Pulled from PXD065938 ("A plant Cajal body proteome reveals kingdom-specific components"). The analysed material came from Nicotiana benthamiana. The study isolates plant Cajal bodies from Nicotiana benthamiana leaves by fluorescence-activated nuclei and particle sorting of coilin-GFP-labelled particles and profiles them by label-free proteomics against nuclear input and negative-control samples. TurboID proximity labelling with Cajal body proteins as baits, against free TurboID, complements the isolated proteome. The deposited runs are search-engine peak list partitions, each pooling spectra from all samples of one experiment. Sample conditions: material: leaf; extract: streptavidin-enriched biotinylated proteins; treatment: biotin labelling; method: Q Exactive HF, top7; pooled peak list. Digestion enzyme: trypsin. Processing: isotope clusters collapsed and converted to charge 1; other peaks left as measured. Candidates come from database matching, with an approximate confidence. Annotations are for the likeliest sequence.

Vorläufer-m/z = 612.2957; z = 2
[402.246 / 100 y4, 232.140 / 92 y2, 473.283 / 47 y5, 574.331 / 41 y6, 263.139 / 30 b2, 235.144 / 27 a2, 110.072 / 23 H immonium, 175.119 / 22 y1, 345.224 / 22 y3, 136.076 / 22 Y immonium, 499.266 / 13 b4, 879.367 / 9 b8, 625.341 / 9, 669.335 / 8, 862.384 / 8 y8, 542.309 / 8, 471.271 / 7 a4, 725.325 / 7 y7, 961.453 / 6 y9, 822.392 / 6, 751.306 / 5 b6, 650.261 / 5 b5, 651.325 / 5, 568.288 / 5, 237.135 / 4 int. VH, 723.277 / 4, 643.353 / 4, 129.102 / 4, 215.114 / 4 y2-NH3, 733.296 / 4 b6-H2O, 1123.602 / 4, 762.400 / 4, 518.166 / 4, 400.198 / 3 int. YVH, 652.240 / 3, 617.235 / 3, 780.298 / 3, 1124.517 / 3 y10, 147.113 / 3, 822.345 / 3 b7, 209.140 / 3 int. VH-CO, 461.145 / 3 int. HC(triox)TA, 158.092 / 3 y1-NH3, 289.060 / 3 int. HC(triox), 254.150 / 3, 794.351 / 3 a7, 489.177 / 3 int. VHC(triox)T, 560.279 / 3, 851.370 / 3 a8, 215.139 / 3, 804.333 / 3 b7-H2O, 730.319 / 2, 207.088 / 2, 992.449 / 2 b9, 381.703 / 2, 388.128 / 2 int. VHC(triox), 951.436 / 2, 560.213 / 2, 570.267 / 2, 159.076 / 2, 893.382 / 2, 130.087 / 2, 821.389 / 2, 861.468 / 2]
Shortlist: {"VYVHC(triox)TAGLGR": "very likely, 90%"}
Intensity explained: 83%
Backbone bonds with an ion: 10 of 10